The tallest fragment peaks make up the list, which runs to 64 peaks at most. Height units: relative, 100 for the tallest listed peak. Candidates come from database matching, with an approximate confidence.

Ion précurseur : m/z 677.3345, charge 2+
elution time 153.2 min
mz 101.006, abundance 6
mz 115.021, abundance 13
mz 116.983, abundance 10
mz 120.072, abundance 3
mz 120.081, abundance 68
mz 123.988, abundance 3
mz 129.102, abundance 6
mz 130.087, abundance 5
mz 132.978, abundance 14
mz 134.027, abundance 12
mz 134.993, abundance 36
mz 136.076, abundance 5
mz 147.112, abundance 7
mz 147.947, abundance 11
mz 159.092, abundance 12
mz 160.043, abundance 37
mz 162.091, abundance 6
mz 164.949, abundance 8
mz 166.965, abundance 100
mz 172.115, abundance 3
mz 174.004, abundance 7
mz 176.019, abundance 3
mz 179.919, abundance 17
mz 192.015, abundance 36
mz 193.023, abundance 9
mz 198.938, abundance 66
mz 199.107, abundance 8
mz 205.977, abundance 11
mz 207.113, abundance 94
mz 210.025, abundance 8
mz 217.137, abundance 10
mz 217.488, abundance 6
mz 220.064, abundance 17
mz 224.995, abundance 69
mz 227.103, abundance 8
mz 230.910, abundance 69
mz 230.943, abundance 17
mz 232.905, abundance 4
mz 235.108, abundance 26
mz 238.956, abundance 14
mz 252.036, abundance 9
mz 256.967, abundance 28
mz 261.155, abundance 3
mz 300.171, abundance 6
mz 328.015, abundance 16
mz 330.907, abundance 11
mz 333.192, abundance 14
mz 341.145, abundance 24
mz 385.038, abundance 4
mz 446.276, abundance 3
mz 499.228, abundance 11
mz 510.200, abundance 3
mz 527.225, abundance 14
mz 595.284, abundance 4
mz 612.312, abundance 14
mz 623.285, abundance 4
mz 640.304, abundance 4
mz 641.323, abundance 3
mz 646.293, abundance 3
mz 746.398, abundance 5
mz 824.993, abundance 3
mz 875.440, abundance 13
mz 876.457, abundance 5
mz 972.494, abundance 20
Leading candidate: SFFPENWLWK [very high, 99%]
Chemical formula: C69H88N14O15 | Mass error: -0.7 ppm | Explained intensity: 29% | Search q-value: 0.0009 | Stretches of unproven order: S1-F2, N6-W7
Ions assigned: 120.08 [Imm-F], 129.10 [y1-H2O], 130.09 [y1-NH3], 147.11 [y1], 159.09 [Imm-W], 207.11 [a2], 235.11 [b2], 333.19 [y2], 341.15 [PEN internal], 446.28 [y3], 527.23 [PENW internal], 640.30 [PENWL internal], 746.40 [y5], 875.44 [y6], 972.49 [y7]

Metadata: Digestion: trypsin. Recorded on Q Exactive HF.